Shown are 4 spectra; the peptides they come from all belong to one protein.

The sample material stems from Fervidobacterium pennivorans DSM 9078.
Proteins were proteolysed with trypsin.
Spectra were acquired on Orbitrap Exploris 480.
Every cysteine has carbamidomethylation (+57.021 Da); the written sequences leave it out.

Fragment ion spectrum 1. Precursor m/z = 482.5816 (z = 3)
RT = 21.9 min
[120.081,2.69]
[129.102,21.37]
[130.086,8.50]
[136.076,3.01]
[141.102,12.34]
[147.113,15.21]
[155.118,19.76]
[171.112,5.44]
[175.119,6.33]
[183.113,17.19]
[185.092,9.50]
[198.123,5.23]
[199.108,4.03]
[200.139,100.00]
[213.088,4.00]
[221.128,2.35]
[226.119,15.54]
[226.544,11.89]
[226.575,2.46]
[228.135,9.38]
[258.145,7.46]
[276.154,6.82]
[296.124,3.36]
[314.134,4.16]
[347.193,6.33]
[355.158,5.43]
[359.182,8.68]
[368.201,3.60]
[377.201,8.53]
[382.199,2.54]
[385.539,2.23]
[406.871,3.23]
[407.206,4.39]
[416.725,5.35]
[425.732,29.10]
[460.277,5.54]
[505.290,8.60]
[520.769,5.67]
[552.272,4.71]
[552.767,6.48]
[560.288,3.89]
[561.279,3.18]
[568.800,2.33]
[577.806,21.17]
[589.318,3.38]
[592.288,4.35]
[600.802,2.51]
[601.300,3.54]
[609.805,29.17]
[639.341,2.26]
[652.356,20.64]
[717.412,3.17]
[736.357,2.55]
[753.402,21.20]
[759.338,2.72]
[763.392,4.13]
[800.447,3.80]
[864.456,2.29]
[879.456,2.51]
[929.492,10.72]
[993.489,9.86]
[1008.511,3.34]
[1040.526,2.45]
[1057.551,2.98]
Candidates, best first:
#1 NIPQEM[Oxidation]KELAEK (0.99)
Peak identities: 129.10 = y1-H2O, 130.09 = y1-NH3, 147.11 = y1, 200.14 = a2, 228.14 = b2, 258.15 = y2-H2O, 276.15 = y2, 347.19 = y3, 406.87 = y10^3, 407.21 = y10^3 isotope, 460.28 = y4, 552.27 = y9-H2O^2, 552.77 = y9-NH3^2, 561.28 = y9^2, 577.81 = y10-CH4SO^2, 589.32 = y5, 600.80 = y10-H2O^2, 601.30 = y10-NH3^2, 609.81 = y10^2, 717.41 = y6, 759.34 = int(PQEM[Oxidation]KE), 800.45 = y7-CH4SO, 864.46 = y7, 929.49 = y8-CH4SO, 993.49 = y8, 1057.55 = y9-CH4SO

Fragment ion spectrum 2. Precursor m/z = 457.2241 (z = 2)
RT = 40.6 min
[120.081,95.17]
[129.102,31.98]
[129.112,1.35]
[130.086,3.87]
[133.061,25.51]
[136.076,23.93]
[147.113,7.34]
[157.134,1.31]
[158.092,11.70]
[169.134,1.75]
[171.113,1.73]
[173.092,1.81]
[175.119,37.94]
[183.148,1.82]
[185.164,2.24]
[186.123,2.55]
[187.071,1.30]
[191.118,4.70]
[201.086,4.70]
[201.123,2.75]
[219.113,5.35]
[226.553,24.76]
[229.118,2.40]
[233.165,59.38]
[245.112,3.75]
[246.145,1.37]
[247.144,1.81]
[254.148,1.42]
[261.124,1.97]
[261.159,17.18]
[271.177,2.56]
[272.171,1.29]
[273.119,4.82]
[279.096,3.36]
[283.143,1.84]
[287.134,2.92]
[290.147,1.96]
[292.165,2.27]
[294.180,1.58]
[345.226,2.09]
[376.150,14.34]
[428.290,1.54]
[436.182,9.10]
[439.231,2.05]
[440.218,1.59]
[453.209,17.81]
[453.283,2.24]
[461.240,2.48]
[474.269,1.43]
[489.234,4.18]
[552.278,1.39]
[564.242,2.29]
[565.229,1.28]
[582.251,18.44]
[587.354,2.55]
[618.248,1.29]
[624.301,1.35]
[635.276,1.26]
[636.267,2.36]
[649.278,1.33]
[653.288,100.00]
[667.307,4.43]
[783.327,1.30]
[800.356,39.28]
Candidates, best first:
#1 LFAEYDR (0.99)
Peak identities: 120.08 = Imm-F, 129.11 = Imm-R, 136.08 = Imm-Y, 158.09 = y1-NH3, 173.09 = int(AE-CO), 175.12 = y1, 191.12 = int(FA-CO), 201.09 = int(AE), 219.11 = int(FA), 233.17 = a2, 261.16 = b2, 273.12 = y2-NH3, 279.10 = int(YD), 290.15 = y2, 436.18 = y3-NH3, 453.21 = y3, 461.24 = b4, 564.24 = y4-H2O, 565.23 = y4-NH3, 582.25 = y4, 624.30 = b5, 635.28 = y5-H2O, 636.27 = y5-NH3, 653.29 = y5, 783.33 = y6-NH3, 800.36 = y6

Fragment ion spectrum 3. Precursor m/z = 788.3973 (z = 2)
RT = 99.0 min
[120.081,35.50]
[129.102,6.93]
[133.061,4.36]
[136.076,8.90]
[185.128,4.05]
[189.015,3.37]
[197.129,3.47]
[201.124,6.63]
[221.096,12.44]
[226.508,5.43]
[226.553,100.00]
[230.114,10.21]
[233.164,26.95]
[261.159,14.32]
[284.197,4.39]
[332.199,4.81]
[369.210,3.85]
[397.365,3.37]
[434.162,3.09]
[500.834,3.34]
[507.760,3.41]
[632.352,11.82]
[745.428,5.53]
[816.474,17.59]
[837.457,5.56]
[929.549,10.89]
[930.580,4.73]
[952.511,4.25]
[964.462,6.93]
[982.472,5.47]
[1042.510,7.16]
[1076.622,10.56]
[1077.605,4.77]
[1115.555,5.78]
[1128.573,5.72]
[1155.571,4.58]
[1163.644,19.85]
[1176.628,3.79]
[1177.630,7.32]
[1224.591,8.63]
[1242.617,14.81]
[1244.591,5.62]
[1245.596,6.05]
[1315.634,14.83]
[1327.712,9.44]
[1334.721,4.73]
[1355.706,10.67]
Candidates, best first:
#1 LFAEYDRFISLMA (0.99)
Peak identities: 120.08 = Imm-F, 136.08 = Imm-Y, 221.10 = y2, 233.16 = a2, 261.16 = b2, 332.20 = b3, 837.46 = y7, 952.51 = y8, 1042.51 = b8, 1115.56 = y9, 1155.57 = b9, 1224.59 = b10-H2O, 1242.62 = b10, 1244.59 = y10, 1245.60 = y10 isotope, 1315.63 = y11, 1327.71 = a11, 1355.71 = b11

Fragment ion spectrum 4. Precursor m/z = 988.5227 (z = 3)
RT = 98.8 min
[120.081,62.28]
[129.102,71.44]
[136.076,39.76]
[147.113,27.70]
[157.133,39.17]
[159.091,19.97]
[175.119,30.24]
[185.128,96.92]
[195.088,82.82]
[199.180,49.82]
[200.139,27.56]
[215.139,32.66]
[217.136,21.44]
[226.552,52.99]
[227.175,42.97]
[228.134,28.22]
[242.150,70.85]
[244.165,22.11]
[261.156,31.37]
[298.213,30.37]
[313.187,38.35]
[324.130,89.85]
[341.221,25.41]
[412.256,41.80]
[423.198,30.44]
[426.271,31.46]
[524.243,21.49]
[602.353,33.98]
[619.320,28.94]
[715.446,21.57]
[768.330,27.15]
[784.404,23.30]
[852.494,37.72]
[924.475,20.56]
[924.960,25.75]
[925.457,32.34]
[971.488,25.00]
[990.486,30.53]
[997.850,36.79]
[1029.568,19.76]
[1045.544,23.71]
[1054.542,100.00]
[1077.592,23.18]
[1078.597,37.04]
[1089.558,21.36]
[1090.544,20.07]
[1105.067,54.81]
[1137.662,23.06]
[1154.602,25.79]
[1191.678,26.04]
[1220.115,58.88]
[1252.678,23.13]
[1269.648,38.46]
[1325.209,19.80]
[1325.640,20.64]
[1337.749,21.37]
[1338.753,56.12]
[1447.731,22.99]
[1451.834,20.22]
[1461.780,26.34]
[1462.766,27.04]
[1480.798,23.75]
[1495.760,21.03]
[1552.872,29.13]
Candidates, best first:
#1 IAIQVMVTPYTHEDLDTAIHIAEAALK (0.99)
Peak identities: 129.10 = y1-H2O, 136.08 = Imm-Y, 147.11 = y1, 157.13 = a2, 185.13 = b2, 298.21 = b3, 313.19 = int(AIQ), 412.26 = int(AIQV), 426.27 = b4, 602.35 = y6, 852.49 = y8, 924.48 = y17^2, 1054.54 = y19^2, 1105.07 = y20^2, 1137.66 = y11, 1154.60 = y21^2, 1220.12 = y22^2, 1252.68 = y12, 1269.65 = y23^2, 1480.80 = y14

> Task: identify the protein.
Uncharacterized protein (Ferpe_0829, H9UBQ2).

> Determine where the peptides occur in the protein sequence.
IAIQVMVTPYTHEDLDTAIHIAEAALK (3-29), NIPQEMKELAEK (58-69), LFAEYDR (105-111), LFAEYDRFISLMA (105-117).

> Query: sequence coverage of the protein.
Residues covered: 52; residues in the protein: 117; coverage: 44%.